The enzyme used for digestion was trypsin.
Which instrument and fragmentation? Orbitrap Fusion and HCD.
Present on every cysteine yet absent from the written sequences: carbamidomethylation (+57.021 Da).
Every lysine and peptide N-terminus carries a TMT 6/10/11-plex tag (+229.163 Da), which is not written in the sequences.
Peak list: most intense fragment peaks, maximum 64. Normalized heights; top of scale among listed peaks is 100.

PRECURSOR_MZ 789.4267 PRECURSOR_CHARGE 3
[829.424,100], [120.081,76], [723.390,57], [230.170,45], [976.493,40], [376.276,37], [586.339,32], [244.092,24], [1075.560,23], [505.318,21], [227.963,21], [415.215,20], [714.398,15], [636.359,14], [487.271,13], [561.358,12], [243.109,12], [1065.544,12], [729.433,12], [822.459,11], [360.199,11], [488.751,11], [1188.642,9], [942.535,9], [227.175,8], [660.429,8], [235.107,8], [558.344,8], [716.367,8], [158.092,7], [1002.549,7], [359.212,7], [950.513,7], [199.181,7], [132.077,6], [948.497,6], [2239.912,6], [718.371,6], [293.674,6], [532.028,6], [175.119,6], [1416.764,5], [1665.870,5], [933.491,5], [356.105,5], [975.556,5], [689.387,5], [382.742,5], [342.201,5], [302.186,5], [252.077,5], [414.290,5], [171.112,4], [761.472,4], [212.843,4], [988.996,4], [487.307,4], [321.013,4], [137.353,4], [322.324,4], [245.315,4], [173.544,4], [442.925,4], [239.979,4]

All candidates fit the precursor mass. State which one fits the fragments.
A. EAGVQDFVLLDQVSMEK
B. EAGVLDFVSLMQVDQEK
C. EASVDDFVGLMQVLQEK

Select A (EAGVQDFVLLDQVSMEK). The b and y ion matches total 16 for A, 5 for B and 4 for C.

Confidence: very high
Matched peaks:
376.276 → y1
505.318 → y2
636.359 → y3
723.390 → y4
822.459 → y5
950.513 → y6
1065.544 → y7
359.212 → b1
487.271 → b3
586.339 → b4
714.398 → b5
829.424 → b6
976.493 → b7
1075.560 → b8
1188.642 → b9
1416.764 → b11
487.307 → y2-H2O
933.491 → y6-NH3
558.344 → a4
948.497 → a7
199.181 → internal-LL-CO
227.175 → internal-LL
244.092 → internal-QD
342.201 → internal-LLD
120.081 → F immonium
230.170 → whole tag